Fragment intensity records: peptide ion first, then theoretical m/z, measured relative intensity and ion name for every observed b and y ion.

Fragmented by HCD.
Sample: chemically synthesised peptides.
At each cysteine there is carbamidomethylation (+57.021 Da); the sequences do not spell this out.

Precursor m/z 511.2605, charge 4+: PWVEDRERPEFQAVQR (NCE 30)
175.119 / 4 "y1"
284.139 / 5 "b2"
303.178 / 2 "y2"
383.208 / 2 "b3"
402.246 / 2 "y3"
472.588 / 8 "y11³⁺"
473.283 / 5 "y4"
510.931 / 24 "y12³⁺"
523.920 / 3 "b12³⁺"
547.599 / 1 "b13³⁺"
553.945 / 4 "y13³⁺"
586.968 / 47 "y14³⁺"
601.342 / 1 "y5"
648.994 / 100 "y15³⁺"
721.347 / 2 "b11²⁺"
820.894 / 2 "b13²⁺"

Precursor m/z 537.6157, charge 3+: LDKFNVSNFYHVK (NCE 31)
147.113 / 41 "y1"
229.118 / 28 "b2"
246.181 / 27 "y2"
347.190 / 12 "y5²⁺"
357.213 / 12 "b3"
359.200 / 18 "b6²⁺"
383.240 / 37 "y3"
402.716 / 16 "b7²⁺"
404.211 / 15 "y6²⁺"
447.727 / 24 "y7²⁺"
504.282 / 15 "b4"
546.303 / 72 "y4"
618.325 / 82 "b5"
627.817 / 12 "y10²⁺"
683.333 / 10 "b11²⁺"
691.864 / 49 "y11²⁺"
693.372 / 64 "y5"
717.393 / 48 "b6"
749.378 / 80 "y12²⁺"
804.425 / 20 "b7"
807.415 / 100 "y6"
894.447 / 87 "y7"
918.468 / 12 "b8"
993.515 / 7 "y8"
1107.558 / 13 "y9"
1254.627 / 9 "y10"

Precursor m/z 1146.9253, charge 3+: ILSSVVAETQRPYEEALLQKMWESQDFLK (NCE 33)
147.113 / 35 "y1"
227.175 / 100 "b2"
260.197 / 26 "y2"
314.207 / 28 "b3"
407.265 / 44 "y3"
500.308 / 20 "b5"
522.292 / 25 "y4"
650.351 / 21 "y5"
656.324 / 21 "y10²⁺"
720.353 / 12 "y11²⁺"
737.383 / 52 "y6"
787.415 / 13 "b14²⁺"
866.425 / 50 "y7"
887.455 / 18 "b16²⁺"
1052.505 / 73 "y8"
1183.545 / 94 "y9"
1194.136 / 26 "b21²⁺"
1311.640 / 60 "y10"
1320.660 / 19 "y21²⁺"
1439.699 / 26 "y11"
1470.234 / 43 "y24²⁺"
1552.783 / 17 "y12"
1563.284 / 14 "y26²⁺"
1606.800 / 41 "y27²⁺"

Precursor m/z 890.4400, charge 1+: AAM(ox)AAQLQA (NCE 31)
218.114 / 19 "y2"
290.117 / 73 "b3"
331.198 / 7 "y3"
361.154 / 88 "b4"
432.191 / 100 "b5"
459.256 / 10 "y4"
560.250 / 65 "b6"
673.334 / 47 "b7"

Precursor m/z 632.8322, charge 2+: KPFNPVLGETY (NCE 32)
182.081 / 90 "y1"
226.155 / 5 "b2"
283.129 / 100 "y2"
292.663 / 2 "b5²⁺"
342.197 / 2 "b6²⁺"
373.223 / 7 "b3"
398.739 / 1 "b7²⁺"
427.250 / 2 "b8²⁺"
469.193 / 1 "y4"
487.266 / 19 "b4"
491.771 / 1 "b9²⁺"
542.295 / 3 "b10²⁺"
582.277 / 3 "y5"
584.319 / 3 "b5"
683.388 / 32 "b6"
778.398 / 3 "y7"
796.472 / 42 "b7"
853.493 / 21 "b8"
982.536 / 55 "b9"
1083.583 / 13 "b10"